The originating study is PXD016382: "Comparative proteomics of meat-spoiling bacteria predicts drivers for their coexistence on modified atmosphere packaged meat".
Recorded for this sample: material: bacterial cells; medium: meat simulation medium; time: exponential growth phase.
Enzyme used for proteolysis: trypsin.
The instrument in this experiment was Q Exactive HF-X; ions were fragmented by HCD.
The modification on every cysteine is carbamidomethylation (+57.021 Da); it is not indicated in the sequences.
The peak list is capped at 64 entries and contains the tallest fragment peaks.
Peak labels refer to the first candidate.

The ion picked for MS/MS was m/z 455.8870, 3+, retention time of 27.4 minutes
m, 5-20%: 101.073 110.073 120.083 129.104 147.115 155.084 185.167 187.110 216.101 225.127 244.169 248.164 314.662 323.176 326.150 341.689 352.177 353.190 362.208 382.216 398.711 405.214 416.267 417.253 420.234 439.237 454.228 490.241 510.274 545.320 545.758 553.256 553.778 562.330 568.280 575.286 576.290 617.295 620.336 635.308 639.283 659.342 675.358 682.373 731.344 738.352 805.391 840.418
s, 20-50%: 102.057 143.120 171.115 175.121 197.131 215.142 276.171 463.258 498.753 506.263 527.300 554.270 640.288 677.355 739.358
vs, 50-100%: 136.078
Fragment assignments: y1 +R at 175.121, y2 +T at 276.171, y3 +E at 405.214, y4 +T at 506.263, y5 +E at 635.308, b3 +TSH at 326.150, b4 +I at 439.237, b5 +E at 568.280, b6 +Y at 731.344, y5-H2O at 617.295, imm(E) at 102.057, imm(H) at 110.073, imm(Y) at 136.078
Candidate: TSHIEYETETR
Match confidence: 0.99
Close rivals: none
Modified residues: none | Chemical formula: C57H88N16O23 | Explained intensity: 29% | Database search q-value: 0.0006 | From protein: Elongation factor Tu (tuf, A0A2R7ZTT3) | Taxon: Carnobacterium divergens | Measured neutral mass: 1364.639 Da | Termini: one end was not made by the enzyme | Order not shown by the fragments: T1-H3